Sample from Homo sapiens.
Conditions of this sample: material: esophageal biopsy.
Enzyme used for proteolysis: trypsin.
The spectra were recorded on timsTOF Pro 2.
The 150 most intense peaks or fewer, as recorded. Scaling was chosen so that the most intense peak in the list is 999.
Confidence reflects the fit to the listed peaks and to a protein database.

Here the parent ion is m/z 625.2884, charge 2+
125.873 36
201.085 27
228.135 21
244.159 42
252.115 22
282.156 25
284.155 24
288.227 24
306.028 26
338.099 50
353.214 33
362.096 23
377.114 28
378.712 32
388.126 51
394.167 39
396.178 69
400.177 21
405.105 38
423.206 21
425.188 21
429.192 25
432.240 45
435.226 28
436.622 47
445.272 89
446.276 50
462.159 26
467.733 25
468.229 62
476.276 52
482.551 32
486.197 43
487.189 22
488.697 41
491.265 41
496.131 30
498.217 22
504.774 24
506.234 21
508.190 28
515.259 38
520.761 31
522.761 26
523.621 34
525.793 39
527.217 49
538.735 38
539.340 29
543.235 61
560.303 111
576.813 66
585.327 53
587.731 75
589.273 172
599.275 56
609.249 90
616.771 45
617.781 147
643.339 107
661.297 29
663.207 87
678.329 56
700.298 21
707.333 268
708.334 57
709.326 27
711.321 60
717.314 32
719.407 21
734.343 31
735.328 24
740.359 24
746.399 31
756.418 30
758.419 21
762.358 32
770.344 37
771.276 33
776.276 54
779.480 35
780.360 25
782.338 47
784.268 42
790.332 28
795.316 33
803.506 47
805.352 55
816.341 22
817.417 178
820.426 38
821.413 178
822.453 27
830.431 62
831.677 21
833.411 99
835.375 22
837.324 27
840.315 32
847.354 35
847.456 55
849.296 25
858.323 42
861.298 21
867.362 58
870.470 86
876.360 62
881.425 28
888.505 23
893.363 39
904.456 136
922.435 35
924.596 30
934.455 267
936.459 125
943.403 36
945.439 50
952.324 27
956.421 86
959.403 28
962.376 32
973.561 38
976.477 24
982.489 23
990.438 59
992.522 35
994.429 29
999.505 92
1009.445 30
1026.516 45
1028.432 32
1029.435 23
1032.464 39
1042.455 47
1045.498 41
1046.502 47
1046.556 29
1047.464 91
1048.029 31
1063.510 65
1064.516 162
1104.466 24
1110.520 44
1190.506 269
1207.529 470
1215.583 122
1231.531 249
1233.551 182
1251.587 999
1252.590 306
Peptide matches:
* GEENLM(ox)DAQVK	90%
Mods: oxidation on M6; Molecular formula: C50H84N14O21S; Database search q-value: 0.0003; Protein: T-complex protein 1 subunit theta (CCT8, P50990); Protein positions: 271-281; Residues whose order the peaks leave open: G1-E2, A8-K11
Identified fragments: 445.272 is y4, 446.276 is y4 13C, 467.733 is y8^2, 543.235 is b5, 560.303 is y5, 616.771 is precursor-NH3^2, 643.339 is y6-CH4SO, 707.333 is y6, 708.334 is y6 13C, 756.418 is y7-CH4SO, 820.426 is y7, 858.323 is b8-H2O, 934.455 is y8, 999.505 is y9-CH4SO, 1045.498 is y9-H2O, 1046.502 is y9-H2O 13C, 1063.510 is y9